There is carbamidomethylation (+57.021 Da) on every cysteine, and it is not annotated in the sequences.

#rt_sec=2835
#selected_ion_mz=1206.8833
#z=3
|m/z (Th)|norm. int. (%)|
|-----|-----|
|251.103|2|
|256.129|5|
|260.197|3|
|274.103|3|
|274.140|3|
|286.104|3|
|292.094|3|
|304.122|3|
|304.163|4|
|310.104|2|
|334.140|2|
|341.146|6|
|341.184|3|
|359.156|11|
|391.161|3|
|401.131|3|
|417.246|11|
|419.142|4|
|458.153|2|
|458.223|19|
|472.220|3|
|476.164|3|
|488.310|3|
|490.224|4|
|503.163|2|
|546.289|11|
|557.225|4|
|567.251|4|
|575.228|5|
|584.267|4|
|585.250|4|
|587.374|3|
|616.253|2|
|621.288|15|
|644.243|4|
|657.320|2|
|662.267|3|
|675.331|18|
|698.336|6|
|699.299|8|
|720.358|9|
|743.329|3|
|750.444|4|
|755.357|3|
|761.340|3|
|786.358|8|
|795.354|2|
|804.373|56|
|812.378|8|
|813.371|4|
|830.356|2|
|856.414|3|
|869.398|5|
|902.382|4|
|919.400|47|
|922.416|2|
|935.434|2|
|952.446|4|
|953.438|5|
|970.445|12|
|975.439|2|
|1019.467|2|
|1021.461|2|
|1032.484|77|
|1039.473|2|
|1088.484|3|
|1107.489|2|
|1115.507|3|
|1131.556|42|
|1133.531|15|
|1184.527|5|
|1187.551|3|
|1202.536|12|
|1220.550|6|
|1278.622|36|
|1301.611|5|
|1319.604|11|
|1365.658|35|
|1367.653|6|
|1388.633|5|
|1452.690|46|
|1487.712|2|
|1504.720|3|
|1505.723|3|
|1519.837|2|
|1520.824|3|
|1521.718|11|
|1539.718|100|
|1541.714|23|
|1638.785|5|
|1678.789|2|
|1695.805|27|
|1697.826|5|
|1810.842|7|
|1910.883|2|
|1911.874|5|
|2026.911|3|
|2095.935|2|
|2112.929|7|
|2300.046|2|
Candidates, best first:
1. NPDKEDLGTYSVSVSDTDGVSSSFVLDEEELER [toss-up, 50%]
2. NPDKEDIGTYSVSVSDTDGVSSSFVLDEEELER [toss-up, 50%]
Marked peaks (top candidate):
- y_13, 1539.718
- y_8, 1032.484
- y_6, 804.373
- y_7, 919.400
- y_12, 1452.690
- y_9, 1131.556
- y_10, 1278.622
- y_11, 1365.658
- y_15, 1695.805
- y_5, 675.331
- b_11-H2O, 1202.536
- b_9, 970.445
- y_3, 417.246
- internal DGVS, 359.156
- y_4, 546.289
- b_12, 1319.604
- y_13-H2O, 1521.718
- b_6, 699.299
- y_6-H2O, 786.358
- b_7, 812.378
- y_16, 1810.842
- b_11, 1220.550
- b_6-H2O++, 341.146
- internal PDKEDL, 698.336
- b_12-H2O, 1301.611
- y_17, 1911.874
- internal SVS-H2O, 256.129
- b_13-H2O, 1388.633
- b_8, 869.398
- y_14, 1638.785
- internal PDKED, 585.250
- y_2, 304.163
- b_5, 584.267
- y_7-NH3, 902.382
- b_9-H2O, 952.446
- b_10++, 567.251
- internal SDTD, 419.142
- b_14, 1505.723
- b_10-H2O, 1115.507
- internal TDG, 274.103
- y_18, 2026.911
- internal SVS, 274.140
- internal PDK, 341.184
- b_3-NH3, 310.104
- internal YS, 251.103
- internal DEEE, 503.163
- y_5-H2O, 657.320
- y_15-NH3, 1678.789
- y_21, 2300.046
- b_14-H2O, 1487.712
- y_19-H2O, 2095.935
- b_7-NH3, 795.354

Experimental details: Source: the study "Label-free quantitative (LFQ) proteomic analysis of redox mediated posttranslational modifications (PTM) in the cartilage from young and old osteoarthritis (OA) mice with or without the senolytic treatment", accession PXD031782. The sample was taken from Mus musculus. Cartilage digested with hyaluronidase and collagenase, sequential 1 M NaCl then guanidine HCl extraction, SDS-PAGE and trypsin digestion; label-free LC-MS/MS on Q Exactive HF with open search for oxidative PTMs. Recorded for this sample: strain: C57BL/6; material: knee joint cartilage; health: osteoarthritis (anterior cruciate ligament transection). Digested with trypsin. For these measurements the instrument was Q Exactive HF.